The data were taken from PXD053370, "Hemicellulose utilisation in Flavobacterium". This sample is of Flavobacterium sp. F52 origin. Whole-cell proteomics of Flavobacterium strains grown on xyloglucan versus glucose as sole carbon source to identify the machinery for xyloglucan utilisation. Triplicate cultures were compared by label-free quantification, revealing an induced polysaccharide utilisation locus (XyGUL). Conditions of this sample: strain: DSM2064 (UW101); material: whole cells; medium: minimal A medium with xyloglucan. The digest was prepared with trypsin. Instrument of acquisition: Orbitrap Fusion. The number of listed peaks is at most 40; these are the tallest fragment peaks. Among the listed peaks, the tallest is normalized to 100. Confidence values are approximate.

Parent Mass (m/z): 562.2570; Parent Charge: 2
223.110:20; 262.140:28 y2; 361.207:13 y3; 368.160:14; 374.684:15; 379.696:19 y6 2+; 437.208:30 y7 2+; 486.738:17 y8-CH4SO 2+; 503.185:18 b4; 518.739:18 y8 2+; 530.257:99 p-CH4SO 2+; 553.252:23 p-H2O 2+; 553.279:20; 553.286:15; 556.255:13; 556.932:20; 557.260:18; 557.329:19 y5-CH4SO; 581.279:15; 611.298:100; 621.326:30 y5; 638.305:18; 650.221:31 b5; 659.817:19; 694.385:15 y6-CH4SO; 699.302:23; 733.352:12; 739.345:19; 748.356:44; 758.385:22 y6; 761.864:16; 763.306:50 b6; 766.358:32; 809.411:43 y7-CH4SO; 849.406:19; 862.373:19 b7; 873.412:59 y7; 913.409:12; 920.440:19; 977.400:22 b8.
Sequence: SYDHM(ox)LVDK
Confidence: 99%
PTMs: oxidation on M5
Theoretical neutral mass: 1122.5016 Da
Matched intensity: 54%
Bond coverage: 8 of 8
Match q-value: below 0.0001
Observed mass: 1122.499 Da